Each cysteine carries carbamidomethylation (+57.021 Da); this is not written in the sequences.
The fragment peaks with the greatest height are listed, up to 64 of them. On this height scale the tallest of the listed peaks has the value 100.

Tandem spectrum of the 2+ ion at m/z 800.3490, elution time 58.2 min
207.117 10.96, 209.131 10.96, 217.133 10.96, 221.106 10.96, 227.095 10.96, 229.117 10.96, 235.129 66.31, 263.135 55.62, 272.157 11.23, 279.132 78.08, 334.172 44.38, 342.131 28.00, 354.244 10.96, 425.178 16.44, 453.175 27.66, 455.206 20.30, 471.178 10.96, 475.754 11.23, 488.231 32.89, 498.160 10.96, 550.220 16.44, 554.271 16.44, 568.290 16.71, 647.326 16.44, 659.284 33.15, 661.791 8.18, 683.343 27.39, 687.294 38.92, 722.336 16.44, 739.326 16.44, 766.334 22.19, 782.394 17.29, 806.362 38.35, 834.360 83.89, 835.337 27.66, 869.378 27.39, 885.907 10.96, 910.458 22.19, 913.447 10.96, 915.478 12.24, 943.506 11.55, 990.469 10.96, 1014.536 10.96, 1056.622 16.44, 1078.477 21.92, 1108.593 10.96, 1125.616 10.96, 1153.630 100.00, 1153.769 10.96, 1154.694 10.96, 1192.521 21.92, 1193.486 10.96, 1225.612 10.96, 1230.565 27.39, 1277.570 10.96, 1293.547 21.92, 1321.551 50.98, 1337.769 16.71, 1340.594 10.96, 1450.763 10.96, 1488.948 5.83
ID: DAEHPHFPFNEPY
Match probability: 99%
Alternative assignments: none in contention
Mods: none | Elemental formula: C75H94N18O22 | Monoisotopic mass: 1598.6790 Da | Matched intensity: 30% | Backbone bonds with an ion: 7 of 12 | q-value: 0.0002 | Precursor neutral mass: 1598.683 Da | Stretches of unproven order: D1-H4, P8-F9, P12-Y13
Peaks accounted for:
m/z 279.132: y2
m/z 766.334: y6
m/z 453.175: b4
m/z 550.220: b5
m/z 687.294: b6
m/z 834.360: b7
m/z 1078.477: b9
m/z 1192.521: b10
m/z 1321.551: b11
m/z 425.178: a4
m/z 806.362: a7

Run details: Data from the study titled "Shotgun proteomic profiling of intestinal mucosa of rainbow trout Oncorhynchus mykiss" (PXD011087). The material is from Oncorhynchus mykiss. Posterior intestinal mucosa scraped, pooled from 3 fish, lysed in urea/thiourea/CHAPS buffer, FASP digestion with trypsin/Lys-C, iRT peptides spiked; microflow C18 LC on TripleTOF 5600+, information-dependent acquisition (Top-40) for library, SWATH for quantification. Conditions of this sample: material: posterior intestinal mucosa; treatment: Yersinia ruckeri biotype 1 (CSF007-82) bath exposure; time: 3 days post exposure; extract: FASP tryptic digest. The proteins were cleaved with trypsin. Which instrument? TripleTOF 5600.